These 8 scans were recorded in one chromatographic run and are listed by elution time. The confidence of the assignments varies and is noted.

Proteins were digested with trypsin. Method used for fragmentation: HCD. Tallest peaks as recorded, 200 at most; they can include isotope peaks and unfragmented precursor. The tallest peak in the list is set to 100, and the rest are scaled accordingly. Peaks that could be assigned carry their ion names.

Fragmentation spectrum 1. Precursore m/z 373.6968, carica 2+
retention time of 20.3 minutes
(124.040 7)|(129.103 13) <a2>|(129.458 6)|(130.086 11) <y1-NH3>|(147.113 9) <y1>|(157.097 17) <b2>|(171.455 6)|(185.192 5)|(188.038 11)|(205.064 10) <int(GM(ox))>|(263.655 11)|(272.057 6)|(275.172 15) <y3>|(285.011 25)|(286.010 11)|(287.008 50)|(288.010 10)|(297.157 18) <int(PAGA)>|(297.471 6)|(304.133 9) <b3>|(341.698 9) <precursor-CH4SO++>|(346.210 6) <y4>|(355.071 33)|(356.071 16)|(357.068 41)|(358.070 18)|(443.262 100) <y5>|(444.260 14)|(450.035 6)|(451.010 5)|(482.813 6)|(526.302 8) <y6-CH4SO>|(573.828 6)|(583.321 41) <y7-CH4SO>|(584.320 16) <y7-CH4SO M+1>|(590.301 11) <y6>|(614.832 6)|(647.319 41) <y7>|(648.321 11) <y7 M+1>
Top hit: VGM(ox)PAGAK (99%)
Neutral mass: 745.379 Da | Peptide ends: one end was not made by the enzyme | Residues the ladder does not order: G6-A7

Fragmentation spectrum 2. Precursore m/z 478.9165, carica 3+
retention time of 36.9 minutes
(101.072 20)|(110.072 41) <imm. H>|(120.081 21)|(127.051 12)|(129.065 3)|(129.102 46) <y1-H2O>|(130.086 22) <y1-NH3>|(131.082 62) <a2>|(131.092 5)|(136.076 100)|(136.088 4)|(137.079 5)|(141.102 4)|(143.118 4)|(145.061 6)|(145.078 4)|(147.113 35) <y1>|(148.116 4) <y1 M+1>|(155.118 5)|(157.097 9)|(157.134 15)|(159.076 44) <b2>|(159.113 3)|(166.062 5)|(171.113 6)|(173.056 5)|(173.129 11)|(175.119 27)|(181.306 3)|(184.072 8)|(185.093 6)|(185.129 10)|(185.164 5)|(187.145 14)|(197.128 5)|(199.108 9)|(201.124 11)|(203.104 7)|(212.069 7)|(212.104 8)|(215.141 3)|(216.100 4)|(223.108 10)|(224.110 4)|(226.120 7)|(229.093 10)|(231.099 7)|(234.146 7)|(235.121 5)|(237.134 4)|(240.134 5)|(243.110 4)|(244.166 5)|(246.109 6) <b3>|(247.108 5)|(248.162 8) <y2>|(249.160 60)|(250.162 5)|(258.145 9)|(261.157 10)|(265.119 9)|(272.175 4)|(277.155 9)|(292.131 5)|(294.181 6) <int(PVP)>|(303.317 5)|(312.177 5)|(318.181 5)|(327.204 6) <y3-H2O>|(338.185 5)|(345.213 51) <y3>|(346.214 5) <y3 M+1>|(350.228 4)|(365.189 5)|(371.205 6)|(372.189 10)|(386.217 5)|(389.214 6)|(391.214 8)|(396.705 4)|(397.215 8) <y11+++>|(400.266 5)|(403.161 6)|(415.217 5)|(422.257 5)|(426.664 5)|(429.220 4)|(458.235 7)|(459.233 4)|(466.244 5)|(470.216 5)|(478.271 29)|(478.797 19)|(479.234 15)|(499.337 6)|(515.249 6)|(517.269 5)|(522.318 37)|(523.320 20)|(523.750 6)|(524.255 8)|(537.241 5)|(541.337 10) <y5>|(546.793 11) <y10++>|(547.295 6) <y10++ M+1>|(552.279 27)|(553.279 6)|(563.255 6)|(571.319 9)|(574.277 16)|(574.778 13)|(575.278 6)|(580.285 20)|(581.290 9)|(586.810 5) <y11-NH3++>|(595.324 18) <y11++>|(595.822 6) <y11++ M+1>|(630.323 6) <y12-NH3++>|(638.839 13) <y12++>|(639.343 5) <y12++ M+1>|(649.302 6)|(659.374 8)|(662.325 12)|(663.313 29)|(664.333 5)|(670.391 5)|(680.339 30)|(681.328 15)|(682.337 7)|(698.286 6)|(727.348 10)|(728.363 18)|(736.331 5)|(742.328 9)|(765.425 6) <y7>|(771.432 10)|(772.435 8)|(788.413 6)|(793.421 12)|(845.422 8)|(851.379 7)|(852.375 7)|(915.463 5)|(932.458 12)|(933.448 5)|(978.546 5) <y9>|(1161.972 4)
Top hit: SASPNVNHSPVPTK (99%)
Neutral mass: 1433.728 Da | Peptide ends: one end was not made by the enzyme | Residues the ladder does not order: S1-A2, V6-N7, H8-S9, P10-V11

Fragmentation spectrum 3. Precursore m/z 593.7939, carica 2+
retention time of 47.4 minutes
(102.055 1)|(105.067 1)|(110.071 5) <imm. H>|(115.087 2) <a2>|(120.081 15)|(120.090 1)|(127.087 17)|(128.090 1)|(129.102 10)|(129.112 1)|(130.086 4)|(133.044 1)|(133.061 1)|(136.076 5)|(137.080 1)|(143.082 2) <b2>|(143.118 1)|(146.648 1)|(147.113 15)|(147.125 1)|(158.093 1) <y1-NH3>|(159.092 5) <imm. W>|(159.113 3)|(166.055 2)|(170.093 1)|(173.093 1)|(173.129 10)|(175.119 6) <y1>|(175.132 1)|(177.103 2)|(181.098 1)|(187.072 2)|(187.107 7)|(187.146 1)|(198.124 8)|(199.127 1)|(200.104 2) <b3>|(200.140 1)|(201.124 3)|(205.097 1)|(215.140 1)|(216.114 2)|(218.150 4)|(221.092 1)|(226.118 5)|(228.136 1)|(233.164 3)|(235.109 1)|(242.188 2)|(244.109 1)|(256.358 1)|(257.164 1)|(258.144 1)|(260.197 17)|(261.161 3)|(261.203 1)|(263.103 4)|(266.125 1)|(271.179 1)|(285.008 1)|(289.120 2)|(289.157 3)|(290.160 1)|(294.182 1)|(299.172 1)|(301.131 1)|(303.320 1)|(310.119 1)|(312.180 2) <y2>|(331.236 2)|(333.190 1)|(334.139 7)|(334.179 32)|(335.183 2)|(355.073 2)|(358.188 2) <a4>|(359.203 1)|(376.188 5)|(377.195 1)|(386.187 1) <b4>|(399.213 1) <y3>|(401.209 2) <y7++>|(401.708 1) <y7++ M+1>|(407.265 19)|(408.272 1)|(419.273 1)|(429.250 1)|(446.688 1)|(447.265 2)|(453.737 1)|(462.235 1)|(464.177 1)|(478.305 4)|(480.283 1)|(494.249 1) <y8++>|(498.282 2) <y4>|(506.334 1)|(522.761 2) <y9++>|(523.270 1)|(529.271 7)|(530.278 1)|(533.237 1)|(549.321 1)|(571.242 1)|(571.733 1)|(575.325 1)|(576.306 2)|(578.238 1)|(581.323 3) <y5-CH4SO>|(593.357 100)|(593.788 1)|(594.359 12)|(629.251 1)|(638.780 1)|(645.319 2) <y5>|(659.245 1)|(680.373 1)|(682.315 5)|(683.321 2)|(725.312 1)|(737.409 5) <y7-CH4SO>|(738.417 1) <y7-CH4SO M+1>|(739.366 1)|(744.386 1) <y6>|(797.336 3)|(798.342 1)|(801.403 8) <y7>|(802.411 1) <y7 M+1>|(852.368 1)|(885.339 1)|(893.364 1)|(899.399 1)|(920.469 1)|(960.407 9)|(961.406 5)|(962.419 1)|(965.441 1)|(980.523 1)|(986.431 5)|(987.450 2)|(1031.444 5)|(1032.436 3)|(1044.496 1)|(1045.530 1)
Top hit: AAGWGVM(ox)VSHR (90%)
Neutral mass: 1185.573 Da | Peptide ends: one end was not made by the enzyme | Residues the ladder does not order: none

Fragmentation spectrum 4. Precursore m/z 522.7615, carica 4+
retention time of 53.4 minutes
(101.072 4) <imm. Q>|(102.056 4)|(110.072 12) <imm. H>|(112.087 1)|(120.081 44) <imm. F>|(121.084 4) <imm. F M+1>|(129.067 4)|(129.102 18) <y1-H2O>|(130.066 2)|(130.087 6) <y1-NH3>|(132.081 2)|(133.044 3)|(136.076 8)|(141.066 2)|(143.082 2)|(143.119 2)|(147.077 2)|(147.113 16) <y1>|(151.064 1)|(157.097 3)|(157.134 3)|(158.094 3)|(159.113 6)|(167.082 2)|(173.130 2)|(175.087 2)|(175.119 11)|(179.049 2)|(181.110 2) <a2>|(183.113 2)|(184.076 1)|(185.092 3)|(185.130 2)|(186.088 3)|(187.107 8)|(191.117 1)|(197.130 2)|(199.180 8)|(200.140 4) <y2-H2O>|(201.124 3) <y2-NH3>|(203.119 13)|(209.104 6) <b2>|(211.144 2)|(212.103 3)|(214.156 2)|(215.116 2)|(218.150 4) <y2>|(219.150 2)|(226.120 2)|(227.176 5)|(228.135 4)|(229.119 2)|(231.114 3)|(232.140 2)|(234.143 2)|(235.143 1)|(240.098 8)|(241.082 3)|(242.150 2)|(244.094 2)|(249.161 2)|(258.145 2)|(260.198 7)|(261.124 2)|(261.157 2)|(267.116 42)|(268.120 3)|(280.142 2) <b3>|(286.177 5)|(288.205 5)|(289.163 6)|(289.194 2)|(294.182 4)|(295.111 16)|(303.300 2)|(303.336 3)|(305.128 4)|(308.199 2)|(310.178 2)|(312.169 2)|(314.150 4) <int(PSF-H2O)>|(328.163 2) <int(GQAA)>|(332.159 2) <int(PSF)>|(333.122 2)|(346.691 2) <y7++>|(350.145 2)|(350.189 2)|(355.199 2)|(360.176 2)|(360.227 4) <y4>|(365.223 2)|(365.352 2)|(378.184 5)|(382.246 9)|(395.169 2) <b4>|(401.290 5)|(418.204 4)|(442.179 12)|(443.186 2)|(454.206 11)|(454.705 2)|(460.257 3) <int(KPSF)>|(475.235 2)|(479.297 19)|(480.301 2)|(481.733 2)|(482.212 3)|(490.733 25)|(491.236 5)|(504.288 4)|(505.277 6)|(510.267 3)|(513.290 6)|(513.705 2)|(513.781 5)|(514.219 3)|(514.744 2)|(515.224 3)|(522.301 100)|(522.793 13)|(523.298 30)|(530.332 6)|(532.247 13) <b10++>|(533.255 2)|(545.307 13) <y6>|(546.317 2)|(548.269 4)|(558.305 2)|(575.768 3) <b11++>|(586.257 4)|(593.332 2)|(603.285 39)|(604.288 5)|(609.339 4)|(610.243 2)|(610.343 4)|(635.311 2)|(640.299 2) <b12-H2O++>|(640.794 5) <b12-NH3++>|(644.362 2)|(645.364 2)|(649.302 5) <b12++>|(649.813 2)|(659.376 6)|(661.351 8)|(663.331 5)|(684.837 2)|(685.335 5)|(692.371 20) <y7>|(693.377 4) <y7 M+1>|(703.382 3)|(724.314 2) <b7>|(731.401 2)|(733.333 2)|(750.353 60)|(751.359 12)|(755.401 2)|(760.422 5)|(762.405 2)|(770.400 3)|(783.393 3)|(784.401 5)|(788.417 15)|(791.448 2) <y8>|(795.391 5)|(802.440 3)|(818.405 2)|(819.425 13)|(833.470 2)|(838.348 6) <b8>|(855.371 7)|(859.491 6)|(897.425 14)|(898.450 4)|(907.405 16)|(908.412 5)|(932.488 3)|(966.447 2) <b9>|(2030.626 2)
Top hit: HAADSQNNKPSFVFGQAAAK (99%)
Neutral mass: 2087.017 Da | Residues the ladder does not order: H1-A2, S5-N7, G15-Q16

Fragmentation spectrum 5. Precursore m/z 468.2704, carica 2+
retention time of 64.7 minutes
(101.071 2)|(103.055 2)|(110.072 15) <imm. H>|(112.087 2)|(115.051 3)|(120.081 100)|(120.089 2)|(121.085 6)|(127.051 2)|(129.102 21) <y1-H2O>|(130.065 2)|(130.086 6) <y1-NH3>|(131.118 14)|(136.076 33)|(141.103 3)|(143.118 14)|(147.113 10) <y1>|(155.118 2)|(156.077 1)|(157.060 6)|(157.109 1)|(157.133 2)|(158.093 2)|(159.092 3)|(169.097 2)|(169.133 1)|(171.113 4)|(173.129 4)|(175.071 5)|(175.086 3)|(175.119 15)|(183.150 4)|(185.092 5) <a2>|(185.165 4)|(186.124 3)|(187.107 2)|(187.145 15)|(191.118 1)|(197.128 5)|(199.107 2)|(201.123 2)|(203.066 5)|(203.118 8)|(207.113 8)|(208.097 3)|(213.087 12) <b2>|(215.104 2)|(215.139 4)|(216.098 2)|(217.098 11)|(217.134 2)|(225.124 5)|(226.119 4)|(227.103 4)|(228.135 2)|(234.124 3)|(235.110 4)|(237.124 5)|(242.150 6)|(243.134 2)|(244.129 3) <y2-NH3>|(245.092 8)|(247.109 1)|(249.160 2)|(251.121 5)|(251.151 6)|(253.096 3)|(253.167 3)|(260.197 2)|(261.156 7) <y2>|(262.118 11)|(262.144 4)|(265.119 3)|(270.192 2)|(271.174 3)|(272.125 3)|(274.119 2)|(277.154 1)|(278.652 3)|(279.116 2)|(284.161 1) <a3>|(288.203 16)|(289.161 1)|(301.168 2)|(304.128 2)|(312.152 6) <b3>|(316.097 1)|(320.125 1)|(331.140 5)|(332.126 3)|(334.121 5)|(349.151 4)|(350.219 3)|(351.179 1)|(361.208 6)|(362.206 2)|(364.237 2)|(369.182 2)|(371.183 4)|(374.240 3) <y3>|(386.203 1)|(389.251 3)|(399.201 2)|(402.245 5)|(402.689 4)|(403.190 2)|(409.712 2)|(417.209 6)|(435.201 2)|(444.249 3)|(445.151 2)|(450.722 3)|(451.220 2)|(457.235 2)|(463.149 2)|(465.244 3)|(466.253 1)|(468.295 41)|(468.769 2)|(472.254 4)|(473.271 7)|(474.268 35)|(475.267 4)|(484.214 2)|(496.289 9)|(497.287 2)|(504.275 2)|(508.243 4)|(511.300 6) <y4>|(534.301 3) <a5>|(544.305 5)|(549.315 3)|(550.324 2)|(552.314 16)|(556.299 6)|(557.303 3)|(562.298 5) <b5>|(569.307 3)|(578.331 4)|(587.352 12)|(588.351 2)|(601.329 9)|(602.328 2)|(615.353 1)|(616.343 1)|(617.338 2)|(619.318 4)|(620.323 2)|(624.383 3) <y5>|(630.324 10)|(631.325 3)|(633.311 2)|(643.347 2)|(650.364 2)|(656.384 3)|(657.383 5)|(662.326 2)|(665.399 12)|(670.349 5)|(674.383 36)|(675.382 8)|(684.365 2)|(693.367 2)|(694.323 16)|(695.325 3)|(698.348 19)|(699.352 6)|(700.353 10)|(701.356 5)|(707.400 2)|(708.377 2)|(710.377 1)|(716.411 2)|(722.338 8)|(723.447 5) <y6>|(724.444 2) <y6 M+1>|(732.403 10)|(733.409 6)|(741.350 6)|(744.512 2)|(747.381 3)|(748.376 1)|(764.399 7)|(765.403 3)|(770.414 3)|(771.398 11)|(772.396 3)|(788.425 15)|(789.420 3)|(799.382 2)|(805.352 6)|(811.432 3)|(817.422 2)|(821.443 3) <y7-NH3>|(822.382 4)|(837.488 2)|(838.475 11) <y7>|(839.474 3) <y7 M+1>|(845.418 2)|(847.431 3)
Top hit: PDVLHLNK (90%)
Neutral mass: 934.526 Da | Peptide ends: one end was not made by the enzyme | Residues the ladder does not order: none

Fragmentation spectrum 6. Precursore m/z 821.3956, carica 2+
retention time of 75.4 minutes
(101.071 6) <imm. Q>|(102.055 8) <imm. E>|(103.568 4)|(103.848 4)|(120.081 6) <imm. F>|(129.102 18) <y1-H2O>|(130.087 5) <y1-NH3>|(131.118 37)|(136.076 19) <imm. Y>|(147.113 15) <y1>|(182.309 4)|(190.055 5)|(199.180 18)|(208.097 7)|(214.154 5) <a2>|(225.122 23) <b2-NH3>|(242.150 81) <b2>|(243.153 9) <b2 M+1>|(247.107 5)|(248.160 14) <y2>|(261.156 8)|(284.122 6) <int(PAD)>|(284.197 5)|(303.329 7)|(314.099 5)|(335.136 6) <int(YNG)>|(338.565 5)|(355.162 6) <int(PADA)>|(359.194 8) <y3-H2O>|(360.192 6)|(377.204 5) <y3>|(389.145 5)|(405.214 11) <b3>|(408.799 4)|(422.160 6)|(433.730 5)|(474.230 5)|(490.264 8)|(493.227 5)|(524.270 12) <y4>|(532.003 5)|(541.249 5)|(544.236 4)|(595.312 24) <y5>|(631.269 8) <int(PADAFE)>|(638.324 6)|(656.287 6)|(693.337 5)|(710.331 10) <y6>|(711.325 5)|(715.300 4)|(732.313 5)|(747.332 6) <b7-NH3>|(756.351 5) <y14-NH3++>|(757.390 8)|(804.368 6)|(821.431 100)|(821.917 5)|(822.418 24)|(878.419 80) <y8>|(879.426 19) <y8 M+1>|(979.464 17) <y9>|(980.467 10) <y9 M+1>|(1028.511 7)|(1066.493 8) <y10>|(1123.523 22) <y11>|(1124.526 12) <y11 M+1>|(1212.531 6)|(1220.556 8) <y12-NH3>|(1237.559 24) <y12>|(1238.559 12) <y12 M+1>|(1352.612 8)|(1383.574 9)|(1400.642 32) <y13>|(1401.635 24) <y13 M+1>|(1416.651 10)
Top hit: LQYNGSTPADAFETK (99%)
Neutral mass: 1640.777 Da | Peptide ends: one end was not made by the enzyme | Residues the ladder does not order: L1-Q2, P8-A9

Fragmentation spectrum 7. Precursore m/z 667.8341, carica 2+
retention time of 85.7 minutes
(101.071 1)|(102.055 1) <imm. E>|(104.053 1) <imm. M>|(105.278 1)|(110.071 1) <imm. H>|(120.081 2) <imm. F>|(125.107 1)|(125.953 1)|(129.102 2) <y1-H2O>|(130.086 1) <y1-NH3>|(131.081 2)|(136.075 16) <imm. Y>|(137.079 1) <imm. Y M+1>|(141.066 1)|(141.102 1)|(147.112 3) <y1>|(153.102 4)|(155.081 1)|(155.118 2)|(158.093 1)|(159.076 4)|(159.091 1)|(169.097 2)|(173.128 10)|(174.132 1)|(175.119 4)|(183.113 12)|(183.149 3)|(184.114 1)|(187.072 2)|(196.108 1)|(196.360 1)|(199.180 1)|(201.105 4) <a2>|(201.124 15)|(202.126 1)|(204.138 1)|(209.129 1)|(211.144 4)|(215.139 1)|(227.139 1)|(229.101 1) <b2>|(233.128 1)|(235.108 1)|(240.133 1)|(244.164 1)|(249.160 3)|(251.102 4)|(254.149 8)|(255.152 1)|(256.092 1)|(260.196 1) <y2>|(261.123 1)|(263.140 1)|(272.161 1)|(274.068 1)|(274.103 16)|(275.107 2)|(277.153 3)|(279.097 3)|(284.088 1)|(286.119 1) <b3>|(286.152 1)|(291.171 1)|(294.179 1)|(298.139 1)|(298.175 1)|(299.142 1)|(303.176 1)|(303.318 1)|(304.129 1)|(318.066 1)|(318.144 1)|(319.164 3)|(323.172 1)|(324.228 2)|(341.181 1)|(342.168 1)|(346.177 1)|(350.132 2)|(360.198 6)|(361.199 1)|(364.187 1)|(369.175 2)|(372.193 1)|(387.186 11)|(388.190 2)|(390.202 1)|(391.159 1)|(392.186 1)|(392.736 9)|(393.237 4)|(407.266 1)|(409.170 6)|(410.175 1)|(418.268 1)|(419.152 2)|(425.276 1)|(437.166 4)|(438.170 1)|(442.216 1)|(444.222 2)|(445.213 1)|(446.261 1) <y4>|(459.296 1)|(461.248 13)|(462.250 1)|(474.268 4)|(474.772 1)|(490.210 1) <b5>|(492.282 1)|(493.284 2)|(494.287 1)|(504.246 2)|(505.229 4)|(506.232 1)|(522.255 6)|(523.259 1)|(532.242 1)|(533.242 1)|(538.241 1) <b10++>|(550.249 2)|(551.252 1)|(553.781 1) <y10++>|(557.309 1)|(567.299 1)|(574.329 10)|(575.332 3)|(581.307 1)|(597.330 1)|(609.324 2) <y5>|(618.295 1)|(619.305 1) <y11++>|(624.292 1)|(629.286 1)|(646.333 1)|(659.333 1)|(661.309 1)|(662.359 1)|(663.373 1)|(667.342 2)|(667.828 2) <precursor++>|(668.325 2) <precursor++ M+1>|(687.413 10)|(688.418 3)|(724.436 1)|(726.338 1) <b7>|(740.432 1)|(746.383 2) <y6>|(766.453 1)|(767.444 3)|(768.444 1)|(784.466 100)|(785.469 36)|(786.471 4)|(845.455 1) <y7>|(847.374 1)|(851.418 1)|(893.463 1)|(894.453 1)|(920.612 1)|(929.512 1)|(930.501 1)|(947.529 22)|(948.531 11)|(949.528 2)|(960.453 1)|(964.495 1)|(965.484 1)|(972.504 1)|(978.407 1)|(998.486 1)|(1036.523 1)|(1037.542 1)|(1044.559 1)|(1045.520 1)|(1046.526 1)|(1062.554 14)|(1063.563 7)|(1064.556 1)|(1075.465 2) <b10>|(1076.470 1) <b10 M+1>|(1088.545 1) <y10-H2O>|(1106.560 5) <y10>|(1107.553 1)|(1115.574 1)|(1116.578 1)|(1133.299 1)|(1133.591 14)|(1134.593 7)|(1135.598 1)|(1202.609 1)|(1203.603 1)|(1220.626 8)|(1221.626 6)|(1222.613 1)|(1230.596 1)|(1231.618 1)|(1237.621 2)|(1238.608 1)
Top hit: PMGGFVHYGEIK (75%); alternatively something else (25%)
Neutral mass: 1333.654 Da

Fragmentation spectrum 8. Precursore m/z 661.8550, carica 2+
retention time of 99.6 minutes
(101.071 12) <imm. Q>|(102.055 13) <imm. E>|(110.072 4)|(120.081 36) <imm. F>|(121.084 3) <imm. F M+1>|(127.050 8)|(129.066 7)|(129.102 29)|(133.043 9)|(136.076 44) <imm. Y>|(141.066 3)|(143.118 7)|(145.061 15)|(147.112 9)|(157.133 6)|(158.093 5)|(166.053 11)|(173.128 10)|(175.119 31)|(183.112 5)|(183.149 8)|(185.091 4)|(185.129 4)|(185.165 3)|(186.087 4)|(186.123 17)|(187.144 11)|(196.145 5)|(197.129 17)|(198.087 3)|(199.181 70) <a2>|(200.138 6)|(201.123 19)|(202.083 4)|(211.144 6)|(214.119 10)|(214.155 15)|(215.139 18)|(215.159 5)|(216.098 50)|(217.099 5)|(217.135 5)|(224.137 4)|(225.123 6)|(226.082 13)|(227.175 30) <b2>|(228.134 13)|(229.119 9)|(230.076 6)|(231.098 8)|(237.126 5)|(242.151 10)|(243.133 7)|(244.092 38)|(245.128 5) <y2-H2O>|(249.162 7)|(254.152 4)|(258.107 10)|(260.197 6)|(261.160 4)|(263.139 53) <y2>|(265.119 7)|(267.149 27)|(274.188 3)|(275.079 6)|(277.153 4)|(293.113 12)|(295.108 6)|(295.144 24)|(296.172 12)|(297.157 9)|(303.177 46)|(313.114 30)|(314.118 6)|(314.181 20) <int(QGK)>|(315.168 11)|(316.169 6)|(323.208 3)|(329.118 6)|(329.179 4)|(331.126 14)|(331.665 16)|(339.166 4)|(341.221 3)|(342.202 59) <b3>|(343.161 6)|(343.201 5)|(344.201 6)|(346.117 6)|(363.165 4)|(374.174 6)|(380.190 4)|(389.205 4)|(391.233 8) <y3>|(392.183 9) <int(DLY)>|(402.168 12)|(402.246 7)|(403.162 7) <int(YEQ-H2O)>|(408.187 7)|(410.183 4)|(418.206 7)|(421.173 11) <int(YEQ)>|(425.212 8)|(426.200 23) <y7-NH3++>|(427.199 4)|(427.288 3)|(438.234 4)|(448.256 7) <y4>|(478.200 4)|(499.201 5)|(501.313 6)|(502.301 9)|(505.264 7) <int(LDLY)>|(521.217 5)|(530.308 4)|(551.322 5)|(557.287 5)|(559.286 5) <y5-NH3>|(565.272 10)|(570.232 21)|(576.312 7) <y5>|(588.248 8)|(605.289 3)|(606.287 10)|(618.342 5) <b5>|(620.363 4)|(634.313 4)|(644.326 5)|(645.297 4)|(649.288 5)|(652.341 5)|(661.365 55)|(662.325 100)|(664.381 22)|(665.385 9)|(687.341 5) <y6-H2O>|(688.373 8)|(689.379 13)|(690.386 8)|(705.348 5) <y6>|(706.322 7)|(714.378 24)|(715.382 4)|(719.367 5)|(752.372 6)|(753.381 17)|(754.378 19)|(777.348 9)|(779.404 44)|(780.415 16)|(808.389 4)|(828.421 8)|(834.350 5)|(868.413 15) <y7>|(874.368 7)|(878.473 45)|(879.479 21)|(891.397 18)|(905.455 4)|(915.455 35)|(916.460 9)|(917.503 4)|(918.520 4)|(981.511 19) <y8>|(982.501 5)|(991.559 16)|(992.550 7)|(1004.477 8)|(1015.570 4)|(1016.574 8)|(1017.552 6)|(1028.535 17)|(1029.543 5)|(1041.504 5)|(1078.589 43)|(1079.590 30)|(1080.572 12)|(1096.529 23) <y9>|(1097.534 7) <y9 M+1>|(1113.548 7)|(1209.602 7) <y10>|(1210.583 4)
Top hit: ILDLYEQGKPF (99%)
Neutral mass: 1321.695 Da | Peptide ends: one end was not made by the enzyme | Residues the ladder does not order: P10-F11